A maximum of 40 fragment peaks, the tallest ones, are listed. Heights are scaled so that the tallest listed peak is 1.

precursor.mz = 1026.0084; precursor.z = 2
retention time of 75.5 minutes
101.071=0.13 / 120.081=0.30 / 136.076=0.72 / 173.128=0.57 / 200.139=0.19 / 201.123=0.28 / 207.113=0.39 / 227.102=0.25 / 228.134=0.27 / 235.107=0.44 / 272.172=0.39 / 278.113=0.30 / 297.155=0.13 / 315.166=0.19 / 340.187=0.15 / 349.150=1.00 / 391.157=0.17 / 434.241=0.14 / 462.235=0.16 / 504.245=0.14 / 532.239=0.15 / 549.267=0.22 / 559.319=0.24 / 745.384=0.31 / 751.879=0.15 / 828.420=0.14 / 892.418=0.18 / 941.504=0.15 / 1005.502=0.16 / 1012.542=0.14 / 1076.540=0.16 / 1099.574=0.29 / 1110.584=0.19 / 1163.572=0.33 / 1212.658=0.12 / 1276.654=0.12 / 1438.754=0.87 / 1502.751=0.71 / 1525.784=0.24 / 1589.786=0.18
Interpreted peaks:
ion	m/z
Y immonium	136.076
int LS-28	173.128
int NL-28	200.139
int LS	201.123
a2	207.113
int PE	227.102
int NL	228.134
b2	235.107
y2	272.172
int YN	278.113
int NLS-18	297.155
int NLS	315.166
int PEL	340.187
b3	349.150
a4	434.241
b4	462.235
b5-17	532.239
b5	549.267
y5	559.319
y7	745.384
y14^2+	751.879
y8-64	828.420
y8	892.418
y9-64	941.504
y9	1005.502
y10-64	1012.542
y10	1076.540
y11-64	1099.574
y11	1163.572
y12-64	1212.658
y12	1276.654
y14-64	1438.754
y14	1502.751
y15-64	1525.784
y15	1589.786
Likeliest peptide: AYNLSPELSALM[+15.9949]GESSLPR, probability 99%
Molecular formula: C88H143N23O31S | Theoretical neutral mass: 2050.0041 Da | Bonds covered: 12 of 18 | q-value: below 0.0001 | Observed mass: 2050.002 Da

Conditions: This sample is of Drosophila melanogaster origin. Peptides were produced with trypsin as the protease. Peptides were fragmented with HCD and the spectra were recorded on Q Exactive.